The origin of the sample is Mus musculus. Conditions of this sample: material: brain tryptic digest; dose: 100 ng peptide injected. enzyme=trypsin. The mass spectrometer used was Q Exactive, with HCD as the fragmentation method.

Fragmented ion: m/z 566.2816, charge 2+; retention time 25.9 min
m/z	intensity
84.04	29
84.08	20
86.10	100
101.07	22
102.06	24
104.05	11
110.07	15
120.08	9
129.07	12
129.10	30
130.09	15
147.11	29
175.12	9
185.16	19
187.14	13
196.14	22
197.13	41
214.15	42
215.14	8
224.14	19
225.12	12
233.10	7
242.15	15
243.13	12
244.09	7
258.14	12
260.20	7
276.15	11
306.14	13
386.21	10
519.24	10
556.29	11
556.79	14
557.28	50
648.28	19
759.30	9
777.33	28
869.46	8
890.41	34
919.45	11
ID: QLLEENEEK, 0.99
Modifications: none | Precursor mass error: +2.7 ppm | Explained intensity: 70% | Backbone bonds with an ion: 6 of 8 | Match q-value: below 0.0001 | From protein: Inositol 1,4,5-trisphosphate-gated calcium channel ITPR1 (Itpr1, P11881) | Organism: Mus musculus | Neutral mass: 1130.549 Da
Peak annotations: 84.04 immonium E-H2O, 84.08 immonium K-NH3, 86.10 immonium L/I, 101.07 a(1), 102.06 immonium E, 129.10 y(1)-H2O, 130.09 y(1)-NH3, 147.11 y(1), 214.15 a(2), 215.14 int LE-CO, 224.14 b(2)-H2O, 225.12 b(2)-NH3, 242.15 b(2), 243.13 int LE, 244.09 int EN, 258.14 y(2)-H2O, 276.15 y(2), 519.24 y(4), 557.28 parent-H2O(2+), 648.28 y(5), 777.33 y(6), 890.41 y(7)